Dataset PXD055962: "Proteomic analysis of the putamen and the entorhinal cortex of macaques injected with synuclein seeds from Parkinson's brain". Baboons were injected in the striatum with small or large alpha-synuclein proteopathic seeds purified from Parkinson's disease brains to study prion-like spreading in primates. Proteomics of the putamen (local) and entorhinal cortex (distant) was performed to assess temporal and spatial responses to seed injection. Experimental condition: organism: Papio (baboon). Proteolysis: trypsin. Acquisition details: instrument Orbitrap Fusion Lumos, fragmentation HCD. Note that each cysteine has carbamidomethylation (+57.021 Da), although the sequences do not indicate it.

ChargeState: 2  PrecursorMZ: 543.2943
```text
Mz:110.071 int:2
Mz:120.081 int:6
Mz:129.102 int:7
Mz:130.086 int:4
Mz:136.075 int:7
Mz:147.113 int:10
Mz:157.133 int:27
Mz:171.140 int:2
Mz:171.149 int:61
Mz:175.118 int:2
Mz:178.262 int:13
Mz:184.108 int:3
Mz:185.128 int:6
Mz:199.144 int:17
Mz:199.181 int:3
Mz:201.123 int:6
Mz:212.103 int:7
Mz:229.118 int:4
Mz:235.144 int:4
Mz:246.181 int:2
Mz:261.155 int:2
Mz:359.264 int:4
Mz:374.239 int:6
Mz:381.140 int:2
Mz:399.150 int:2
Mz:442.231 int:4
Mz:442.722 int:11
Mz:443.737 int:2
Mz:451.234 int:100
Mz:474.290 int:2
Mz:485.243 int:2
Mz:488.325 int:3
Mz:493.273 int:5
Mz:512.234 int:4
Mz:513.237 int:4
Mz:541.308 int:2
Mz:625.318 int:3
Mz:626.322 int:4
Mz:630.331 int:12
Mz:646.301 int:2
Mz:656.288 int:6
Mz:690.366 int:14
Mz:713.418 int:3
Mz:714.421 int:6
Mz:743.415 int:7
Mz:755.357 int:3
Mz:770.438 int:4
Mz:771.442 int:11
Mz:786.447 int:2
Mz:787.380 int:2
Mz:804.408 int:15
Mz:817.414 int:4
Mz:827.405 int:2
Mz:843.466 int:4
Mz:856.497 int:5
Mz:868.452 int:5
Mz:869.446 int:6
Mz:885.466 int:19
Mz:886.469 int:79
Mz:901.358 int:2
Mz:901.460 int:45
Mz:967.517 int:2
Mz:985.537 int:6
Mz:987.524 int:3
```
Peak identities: [(129.102, "y1-H2O"), (130.086, "y1-NH3"), (147.113, "y1"), (157.133, "a2"), (185.128, "b2"), (246.181, "y2"), (359.264, "y3"), (442.231, "y8-H2O 2+"), (442.722, "y8-NH3 2+"), (451.234, "y8 2+"), (474.290, "y4"), (656.288, "PNSEDL internal"), (690.366, "y6"), (787.380, "y7-NH3"), (804.408, "y7"), (901.460, "y8")]
Ranking:
1. ALPNSEDLVK (0.99)
Mods: none
Monoisotopic mass: 1084.5764 Da
Error: -2.2 ppm
Matched intensity: 41%
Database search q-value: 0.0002
Observed mass: 1084.574 Da